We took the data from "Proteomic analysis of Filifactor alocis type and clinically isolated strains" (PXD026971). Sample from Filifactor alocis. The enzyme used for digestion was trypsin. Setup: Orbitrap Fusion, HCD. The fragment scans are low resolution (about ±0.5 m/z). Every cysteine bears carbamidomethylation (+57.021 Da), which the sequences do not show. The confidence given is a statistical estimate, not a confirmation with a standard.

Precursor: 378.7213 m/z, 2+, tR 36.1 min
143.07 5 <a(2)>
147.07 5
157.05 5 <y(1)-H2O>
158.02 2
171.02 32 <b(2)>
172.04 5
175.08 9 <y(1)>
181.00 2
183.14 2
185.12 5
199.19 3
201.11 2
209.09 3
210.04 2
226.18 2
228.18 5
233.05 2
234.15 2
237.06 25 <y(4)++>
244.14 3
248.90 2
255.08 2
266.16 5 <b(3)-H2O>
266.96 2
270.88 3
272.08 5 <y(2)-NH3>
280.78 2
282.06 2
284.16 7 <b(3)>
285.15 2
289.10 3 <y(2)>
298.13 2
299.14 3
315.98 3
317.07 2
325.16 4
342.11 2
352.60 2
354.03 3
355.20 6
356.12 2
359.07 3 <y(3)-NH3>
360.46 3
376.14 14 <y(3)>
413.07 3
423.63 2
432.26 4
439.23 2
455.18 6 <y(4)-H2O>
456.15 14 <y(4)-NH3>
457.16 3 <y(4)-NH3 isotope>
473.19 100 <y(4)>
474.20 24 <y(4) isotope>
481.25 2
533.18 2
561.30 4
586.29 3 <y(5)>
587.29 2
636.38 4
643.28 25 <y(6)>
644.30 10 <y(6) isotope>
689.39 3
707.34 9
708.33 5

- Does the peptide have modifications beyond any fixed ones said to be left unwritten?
  No, there is none to report.

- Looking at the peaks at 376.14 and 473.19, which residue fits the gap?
  Observed 97.05, residue mass 97.05, matched to proline (P).

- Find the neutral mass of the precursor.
  Result 755.428 Da; calc: (m/z − 1.00728) × 2.

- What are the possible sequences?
  LGLPSNR (secure)

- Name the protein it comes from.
  Glutaconate CoA-transferase subunit B (gctB, D6GTN2), residues 180 to 186.

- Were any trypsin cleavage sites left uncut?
  There are none.